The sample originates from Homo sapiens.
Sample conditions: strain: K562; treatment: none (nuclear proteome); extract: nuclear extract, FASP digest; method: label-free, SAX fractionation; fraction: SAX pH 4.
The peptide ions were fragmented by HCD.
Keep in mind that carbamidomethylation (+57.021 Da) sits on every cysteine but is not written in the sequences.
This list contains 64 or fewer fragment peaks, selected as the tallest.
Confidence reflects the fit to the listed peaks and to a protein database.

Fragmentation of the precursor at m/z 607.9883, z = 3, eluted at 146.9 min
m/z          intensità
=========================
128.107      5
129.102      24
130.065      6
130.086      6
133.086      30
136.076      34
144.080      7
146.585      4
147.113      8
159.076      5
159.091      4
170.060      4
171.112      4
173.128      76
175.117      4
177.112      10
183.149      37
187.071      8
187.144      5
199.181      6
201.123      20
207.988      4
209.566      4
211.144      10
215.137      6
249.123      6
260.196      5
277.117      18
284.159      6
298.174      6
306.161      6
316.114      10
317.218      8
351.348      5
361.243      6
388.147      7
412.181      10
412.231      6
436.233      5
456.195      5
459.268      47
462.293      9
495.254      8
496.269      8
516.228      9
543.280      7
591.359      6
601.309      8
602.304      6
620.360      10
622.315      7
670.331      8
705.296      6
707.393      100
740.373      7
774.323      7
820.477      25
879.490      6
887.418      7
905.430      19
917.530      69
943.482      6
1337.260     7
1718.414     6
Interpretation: SIGEEFELPISSATTIK
Probability correct: 0.99
PTMs: none; Error: +1.3 ppm; Explained intensity: 67%; Cleavages seen: 10 of 16; Observed mass: 1820.943 Da
Peaks accounted for:
- 147.113: y1
- 260.196: y2
- 361.243: y3
- 462.293: y4
- 620.360: y6
- 707.393: y7
- 820.477: y8
- 917.530: y9
- 459.268: y9++
- 201.123: b2
- 516.228: b5
- 905.430: b8
- 129.102: y1-H2O
- 130.086: y1-NH3
- 774.323: b7-H2O
- 887.418: b8-H2O
- 173.128: a2
- 159.076: internal SA
- 171.112: internal IG
- 183.149: internal LP-CO
- 187.071: internal GE
- 187.144: internal TI-CO
- 211.144: internal LP
- 215.137: internal TI
- 249.123: internal EF-CO
- 277.117: internal EF
- 298.174: internal PIS
- 316.114: internal GEE